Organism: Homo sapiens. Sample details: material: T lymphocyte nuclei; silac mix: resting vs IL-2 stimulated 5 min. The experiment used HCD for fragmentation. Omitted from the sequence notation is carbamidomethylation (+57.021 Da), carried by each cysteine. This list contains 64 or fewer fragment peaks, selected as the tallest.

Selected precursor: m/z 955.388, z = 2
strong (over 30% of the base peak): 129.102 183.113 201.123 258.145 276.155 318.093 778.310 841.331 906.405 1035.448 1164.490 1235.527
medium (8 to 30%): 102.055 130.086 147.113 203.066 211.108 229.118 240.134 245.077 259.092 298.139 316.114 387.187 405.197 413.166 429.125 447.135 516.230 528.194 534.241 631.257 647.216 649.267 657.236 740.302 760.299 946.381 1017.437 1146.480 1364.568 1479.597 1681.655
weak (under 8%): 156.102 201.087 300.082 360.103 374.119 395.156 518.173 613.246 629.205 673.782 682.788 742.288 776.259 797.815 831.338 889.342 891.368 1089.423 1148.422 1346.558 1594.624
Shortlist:
1. EVSDDEAEEKEDKEEE	95%
Theoretical neutral mass: 1908.7596 Da; Cleavages seen: 11 of 15; Species: Homo sapiens; Measured neutral mass: 1908.761 Da
Labelled peaks:
- a1, 102.06
- int EA, 201.09
- a2, 201.12
- int SD, 203.07
- b2-H2O, 211.11
- b2, 229.12
- int EK-H2O, 240.13
- int DE, 245.08
- int EK, 258.15
- y2-H2O, 259.09
- b3-H2O, 298.14
- int SDD-H2O, 300.08
- int DEA, 316.11
- int SDD, 318.09
- int DDE, 360.10
- int EEK, 387.19
- b4-H2O, 413.17
- int SDDE, 447.14
- y4-H2O, 516.23
- b5-H2O, 528.19
- y4, 534.24
- b11++, 631.26
- y5, 649.27
- b6-H2O, 657.24
- y11-H2O++, 673.78
- y11++, 682.79
- y12++, 740.30
- y6-H2O, 760.30
- y6, 778.31
- y13++, 797.82
- y14++, 841.33
- y7, 906.41
- prec-H2O++, 946.38
- y8-H2O, 1017.44
- y8, 1035.45
- y9-H2O, 1146.48
- y9, 1164.49
- y10, 1235.53
- y11-H2O, 1346.56
- y11, 1364.57
- y12, 1479.60
- y13, 1594.62
- y14, 1681.66